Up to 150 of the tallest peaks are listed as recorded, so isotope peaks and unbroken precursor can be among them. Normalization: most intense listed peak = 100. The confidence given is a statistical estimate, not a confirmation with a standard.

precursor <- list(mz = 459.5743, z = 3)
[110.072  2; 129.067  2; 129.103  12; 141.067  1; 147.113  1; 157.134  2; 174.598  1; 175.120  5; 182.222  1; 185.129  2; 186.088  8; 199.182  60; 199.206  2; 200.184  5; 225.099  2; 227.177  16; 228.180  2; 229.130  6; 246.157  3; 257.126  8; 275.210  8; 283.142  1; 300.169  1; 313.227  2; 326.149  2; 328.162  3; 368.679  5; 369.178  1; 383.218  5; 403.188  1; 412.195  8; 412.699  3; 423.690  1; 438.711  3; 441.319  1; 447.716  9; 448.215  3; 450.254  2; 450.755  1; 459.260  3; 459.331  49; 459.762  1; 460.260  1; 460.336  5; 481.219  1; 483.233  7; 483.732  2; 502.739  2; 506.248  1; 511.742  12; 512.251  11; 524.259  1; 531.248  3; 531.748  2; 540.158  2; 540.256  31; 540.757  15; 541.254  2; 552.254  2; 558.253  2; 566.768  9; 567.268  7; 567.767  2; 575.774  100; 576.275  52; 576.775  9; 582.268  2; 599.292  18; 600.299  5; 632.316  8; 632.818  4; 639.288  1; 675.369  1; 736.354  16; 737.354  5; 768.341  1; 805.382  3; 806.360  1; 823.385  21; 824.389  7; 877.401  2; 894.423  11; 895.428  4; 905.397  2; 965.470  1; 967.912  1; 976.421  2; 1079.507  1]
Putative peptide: LIAGGAASHSEHAR (confidence 0.99)
Formula: C57H93N21O19
Theoretical neutral mass: 1375.6957 Da
Error: +3.9 ppm
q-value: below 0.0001
Taxon: Acididesulfobacillus acetoxydans
Observed mass: 1375.701 Da
Stretches of unproven order: S10-E11
Fragment assignments: immonium H 110.07 | internal AG 129.07 | internal IA-CO 157.13 | y1 175.12 | internal IA 185.13 | internal AGG 186.09 | a2 199.18 | a2 M+1 200.18 | internal SH 225.10 | b2 227.18 | b2 M+1 228.18 | y2-NH3 229.13 | y2 246.16 | internal AGGA 257.13 | y6++ 368.68 | y6++ M+1 369.18 | y3 383.22 | y7-H2O++ 403.19 | y7++ 412.20 | y7++ M+1 412.70 | y8-H2O++ 438.71 | y8++ 447.72 | y8++ M+1 448.22 | y9++ 483.23 | y9++ M+1 483.73 | y10-H2O++ 502.74 | y10++ 511.74 | y11-H2O++ 531.25 | y11-H2O++ M+1 531.75 | y11++ 540.26 | y11++ M+1 540.76 | y11++ M+2 541.25 | y12-H2O++ 566.77 | y12-H2O++ M+1 567.27 | y12-H2O++ M+2 567.77 | y12++ 575.77 | y12++ M+1 576.28 | y12++ M+2 576.78 | y5-NH3 582.27 | y5 599.29 | y5 M+1 600.30 | y13++ 632.32 | y13++ M+1 632.82 | y6 736.35 | y6 M+1 737.35 | y7-H2O 805.38 | y7-NH3 806.36 | y7 823.39 | y7 M+1 824.39 | y8-NH3 877.40 | y8 894.42 | y8 M+1 895.43 | y9 965.47 | y11 1079.51

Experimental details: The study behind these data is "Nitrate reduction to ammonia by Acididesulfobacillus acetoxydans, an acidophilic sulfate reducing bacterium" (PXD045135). The sample under study is from Acididesulfobacillus acetoxydans. Sample details: strain: DSM 29876; material: cells; medium: anoxic basal medium with glycerol and yeast extract; time: mid-exponential phase; treatment: nitrate as electron acceptor (20 mM nitrate). Protein digestion was performed with trypsin. The spectra come from Orbitrap Exploris 480, and fragmentation was by HCD.